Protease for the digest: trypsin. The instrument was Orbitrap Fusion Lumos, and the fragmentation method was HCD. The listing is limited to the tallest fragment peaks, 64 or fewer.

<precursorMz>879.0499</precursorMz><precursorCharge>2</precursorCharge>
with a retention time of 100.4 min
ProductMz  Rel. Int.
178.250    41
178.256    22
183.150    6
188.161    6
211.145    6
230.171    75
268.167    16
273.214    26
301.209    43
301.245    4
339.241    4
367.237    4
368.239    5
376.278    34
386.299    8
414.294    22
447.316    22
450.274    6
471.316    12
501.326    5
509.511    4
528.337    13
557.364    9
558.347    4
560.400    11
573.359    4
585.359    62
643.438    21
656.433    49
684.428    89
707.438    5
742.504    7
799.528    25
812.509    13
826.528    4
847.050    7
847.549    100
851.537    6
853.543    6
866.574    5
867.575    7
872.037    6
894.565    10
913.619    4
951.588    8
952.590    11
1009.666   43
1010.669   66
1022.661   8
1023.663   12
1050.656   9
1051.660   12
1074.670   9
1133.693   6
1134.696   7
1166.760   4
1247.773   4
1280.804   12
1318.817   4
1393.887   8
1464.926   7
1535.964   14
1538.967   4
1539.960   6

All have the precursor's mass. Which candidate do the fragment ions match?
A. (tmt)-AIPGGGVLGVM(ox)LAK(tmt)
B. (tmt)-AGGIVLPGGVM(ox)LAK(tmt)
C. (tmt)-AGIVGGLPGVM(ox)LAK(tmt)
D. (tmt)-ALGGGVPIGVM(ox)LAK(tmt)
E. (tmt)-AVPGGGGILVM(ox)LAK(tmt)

D, (tmt)-ALGGGVPIGVM(ox)LAK(tmt). Matching the b and y ions to the spectrum gives 9 for A, 9 for B, 10 for C, 13 for D and 7 for E.

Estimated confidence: very high, 99%
Labelled peaks: 230.171 tag ion, 268.167 internal PIG, 273.214 a1, 301.209 b1, 367.237 internal GVPI, 376.278 y1, 386.299 a2, 414.294 b2, 447.316 y2, 471.316 b3, 528.337 b4, 557.364 a5, 560.400 y3, 585.359 b5, 643.438 y4-CH4SO, 656.433 a6, 684.428 b6, 707.438 y4, 742.504 y5-CH4SO, 799.528 y6-CH4SO, 847.050 precursor-CH4SO 2+, 866.574 a8, 894.565 b8, 951.588 b9, 1009.666 y8-CH4SO, 1022.661 a10, 1050.656 b10, 1133.693 b11-CH4SO, 1134.696 b11-CH4SO iso1